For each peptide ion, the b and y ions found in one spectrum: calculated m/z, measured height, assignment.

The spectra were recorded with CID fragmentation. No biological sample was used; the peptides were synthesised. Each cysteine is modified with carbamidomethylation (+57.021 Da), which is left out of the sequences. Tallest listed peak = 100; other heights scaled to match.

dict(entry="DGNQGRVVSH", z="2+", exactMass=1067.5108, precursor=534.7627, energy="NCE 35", peakList={156.077: (7, "y1"), 243.109: (19, "y2"), 287.099: (2, "b3"), 342.177: (5, "y3"), 391.717: (4, "y7 2+"), 413.712: (2, "b8 2+"), 415.157: (2, "b4"), 441.246: (4, "y4"), 448.738: (7, "y8 2+"), 457.228: (5, "b9 2+"), 472.179: (2, "b5"), 477.249: (100, "y9 2+"), 597.347: (2, "y5"), 628.280: (4, "b6"), 654.368: (15, "y6"), 727.348: (12, "b7"), 782.427: (4, "y7"), 826.417: (51, "b8"), 896.470: (7, "y8"), 913.449: (36, "b9")})

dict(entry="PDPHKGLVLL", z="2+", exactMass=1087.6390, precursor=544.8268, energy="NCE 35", peakList={213.087: (12, "b2"), 245.186: (7, "y2"), 373.203: (7, "b7 2+"), 390.261: (2, "y7 2+"), 422.737: (8, "b8 2+"), 438.787: (100, "y8 2+"), 447.199: (3, "b4"), 457.338: (2, "y4"), 479.279: (66, "b9 2+"), 496.300: (6, "y9 2+"), 514.360: (4, "y5"), 575.294: (3, "b5"), 632.315: (4, "b6"), 642.455: (5, "y6"), 745.399: (6, "b7"), 779.514: (2, "y7"), 844.468: (11, "b8"), 876.567: (28, "y8"), 957.552: (2, "b9")})

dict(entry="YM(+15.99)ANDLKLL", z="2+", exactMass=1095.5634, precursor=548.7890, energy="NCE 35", peakList={243.686: (1, "y4 2+"), 245.186: (24, "y2"), 301.200: (2, "y5 2+"), 311.106: (24, "b2"), 358.221: (2, "y6 2+"), 373.281: (25, "y3"), 382.143: (9, "b3"), 393.740: (2, "y7 2+"), 426.700: (8, "b7 2+"), 467.257: (8, "y8 2+"), 483.242: (83, "b8 2+"), 486.365: (34, "y4"), 496.186: (10, "b4"), 601.392: (9, "y5"), 611.213: (28, "b5"), 715.435: (51, "y6"), 724.297: (27, "b6"), 786.472: (100, "y7"), 852.392: (58, "b7"), 933.507: (5, "y8"), 965.476: (17, "b8")})

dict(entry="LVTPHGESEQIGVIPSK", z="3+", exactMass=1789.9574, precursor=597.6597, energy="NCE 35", peakList={213.160: (8, "b2"), 234.145: (4, "y2"), 314.207: (4, "b3"), 331.198: (55, "y3"), 357.231: (7, "y7 2+"), 421.261: (5, "y8 2+"), 444.282: (18, "y4"), 475.733: (2, "b9 2+"), 485.782: (2, "y9 2+"), 529.298: (1, "y10 2+"), 539.762: (25, "b10 2+"), 543.350: (13, "y5"), 548.319: (3, "b5"), 600.372: (3, "y6"), 622.330: (2, "y12 2+"), 624.815: (14, "b12 2+"), 674.349: (19, "b13 2+"), 690.859: (22, "y13 2+"), 713.456: (30, "y7"), 730.891: (19, "b14 2+"), 734.383: (2, "b7"), 739.386: (12, "y14 2+"), 789.910: (100, "y15 2+"), 822.933: (1, "b16 2+"), 839.444: (7, "y16 2+"), 841.514: (5, "y8"), 950.458: (6, "b9"), 1078.516: (14, "b10"), 1248.622: (1, "b12")})

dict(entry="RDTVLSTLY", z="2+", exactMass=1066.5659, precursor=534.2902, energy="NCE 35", peakList={182.081: (30, "y1"), 295.165: (11, "y2"), 387.211: (8, "b7 2+"), 396.213: (5, "y3"), 443.753: (100, "b8 2+"), 472.251: (7, "b4"), 483.245: (11, "y4"), 585.336: (16, "b5"), 596.329: (5, "y5"), 672.367: (8, "b6"), 773.415: (34, "b7"), 886.499: (89, "b8")})

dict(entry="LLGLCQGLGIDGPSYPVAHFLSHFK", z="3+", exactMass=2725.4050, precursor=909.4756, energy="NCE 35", peakList={284.197: (4, "b3"), 397.281: (3, "b4"), 431.240: (2, "y3"), 458.245: (1, "y7 2+"), 493.764: (4, "y8 2+"), 518.272: (4, "y4"), 557.312: (5, "b5"), 591.825: (16, "y10 2+"), 631.356: (3, "y5"), 673.356: (5, "y11 2+"), 685.370: (5, "b6"), 716.872: (2, "y12 2+"), 742.392: (5, "b7"), 765.399: (17, "y13 2+"), 778.425: (10, "y6"), 793.909: (92, "y14 2+"), 851.423: (62, "y15 2+"), 855.476: (15, "b8"), 915.484: (6, "y7"), 936.476: (100, "y17 2+"), 986.521: (7, "y8"), 993.018: (19, "y18 2+"), 1021.528: (88, "y19 2+"), 1025.581: (14, "b10"), 1048.535: (1, "b20 2+"), 1085.589: (27, "y9"), 1105.077: (3, "b21 2+"), 1140.608: (23, "b11"), 1148.593: (7, "b22 2+"), 1165.573: (80, "y21 2+"), 1182.642: (25, "y10"), 1197.630: (4, "b12"), 1217.123: (2, "b23 2+"), 1222.115: (6, "y22 2+"), 1250.626: (73, "y23 2+"), 1290.657: (3, "b24 2+"), 1307.168: (3, "y24 2+"), 1345.705: (2, "y11"), 1381.714: (1, "b14"), 1544.778: (3, "b15"), 1586.811: (6, "y14")})

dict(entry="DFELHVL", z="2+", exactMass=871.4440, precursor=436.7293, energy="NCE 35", peakList={132.102: (2, "y1"), 231.170: (3, "y2"), 263.103: (47, "b2"), 305.682: (1, "y5 2+"), 368.229: (13, "y3"), 371.182: (6, "b6 2+"), 379.216: (6, "y6 2+"), 392.145: (19, "b3"), 481.313: (41, "y4"), 505.229: (4, "b4"), 610.356: (100, "y5"), 642.288: (4, "b5"), 741.357: (9, "b6")})

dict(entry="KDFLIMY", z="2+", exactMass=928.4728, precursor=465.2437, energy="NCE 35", peakList={182.081: (46, "y1"), 244.129: (20, "b2"), 313.122: (65, "y2"), 374.707: (5, "b6 2+"), 391.198: (2, "b3"), 426.206: (8, "y3"), 504.282: (10, "b4"), 539.290: (2, "y4"), 617.366: (87, "b5"), 748.406: (100, "b6")})

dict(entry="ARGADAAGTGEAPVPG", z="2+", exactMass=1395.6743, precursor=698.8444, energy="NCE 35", peakList={369.213: (6, "y4"), 440.250: (4, "y5"), 471.231: (3, "b5"), 514.741: (4, "b12 2+"), 542.268: (4, "b6"), 563.268: (12, "b13 2+"), 569.293: (2, "y6"), 613.305: (78, "b7"), 626.314: (3, "y7"), 661.328: (11, "b15 2+"), 663.326: (3, "y15 2+"), 670.327: (4, "b8"), 727.362: (1, "y8"), 771.374: (5, "b9"), 784.384: (3, "y9"), 828.396: (1, "b10"), 855.421: (2, "y10"), 926.458: (3, "y11"), 957.438: (10, "b11"), 1028.476: (28, "b12"), 1224.597: (100, "b14")})

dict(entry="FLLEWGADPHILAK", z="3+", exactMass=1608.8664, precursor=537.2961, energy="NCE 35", peakList={261.160: (14, "b2"), 331.234: (1, "y3"), 339.719: (26, "y6 2+"), 374.244: (3, "b3"), 397.232: (2, "y7 2+"), 432.751: (1, "y8 2+"), 444.318: (1, "y4"), 461.261: (10, "y9 2+"), 503.286: (4, "b4"), 554.301: (14, "y10 2+"), 618.822: (8, "y11 2+"), 675.364: (100, "y12 2+"), 678.430: (5, "y6"), 689.366: (2, "b5"), 732.388: (5, "b13 2+"), 793.457: (2, "y7"), 817.424: (1, "b7"), 921.515: (2, "y9"), 932.451: (7, "b8")})

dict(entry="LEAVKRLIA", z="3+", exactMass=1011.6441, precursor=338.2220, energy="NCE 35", peakList={243.134: (16, "b2"), 300.713: (1, "y5 2+"), 314.171: (2, "b3"), 350.247: (3, "y6 2+"), 385.766: (98, "y7 2+"), 405.763: (1, "b7 2+"), 450.287: (100, "y8 2+"), 462.305: (4, "b8 2+"), 600.419: (2, "y5")})

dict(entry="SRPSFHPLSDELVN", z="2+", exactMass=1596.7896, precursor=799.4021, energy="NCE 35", peakList={244.140: (1, "b2"), 505.264: (1, "b9 2+"), 562.778: (10, "b10 2+"), 575.294: (5, "b5"), 627.299: (18, "b11 2+"), 629.309: (6, "y11 2+"), 676.315: (4, "y6"), 677.836: (2, "y12 2+"), 683.841: (93, "b12 2+"), 712.353: (43, "b6"), 733.375: (100, "b13 2+"), 755.886: (5, "y13 2+"), 886.452: (20, "y8"), 922.489: (9, "b8"), 1009.521: (2, "b9"), 1023.511: (4, "y9"), 1124.548: (7, "b10"), 1253.591: (3, "b11"), 1354.664: (5, "y12"), 1366.675: (5, "b12")})

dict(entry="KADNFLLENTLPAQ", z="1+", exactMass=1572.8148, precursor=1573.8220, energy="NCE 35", peakList={689.362: (3, "b6"), 802.446: (6, "b7"), 931.488: (11, "b8"), 998.552: (2, "y9"), 1045.531: (6, "b9"), 1146.579: (9, "b10"), 1259.663: (100, "y11"), 1356.716: (2, "b12"), 1427.753: (19, "b13")})

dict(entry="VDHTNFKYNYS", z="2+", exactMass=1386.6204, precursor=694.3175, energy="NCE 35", peakList={215.103: (1, "b2"), 269.113: (4, "y2"), 284.130: (1, "b5 2+"), 352.162: (11, "b3"), 383.156: (1, "y3"), 421.711: (13, "b7 2+"), 453.209: (9, "b4"), 468.217: (2, "y7 2+"), 503.243: (3, "b8 2+"), 518.740: (1, "y8 2+"), 546.219: (6, "y4"), 560.265: (12, "b9 2+"), 567.252: (8, "b5"), 587.270: (77, "y9 2+"), 641.796: (100, "b10 2+"), 644.783: (9, "y10 2+"), 674.314: (14, "y5"), 714.321: (16, "b6"), 821.383: (11, "y6"), 842.416: (6, "b7"), 935.426: (15, "y7"), 1005.479: (3, "b8"), 1036.473: (13, "y8"), 1119.522: (7, "b9")})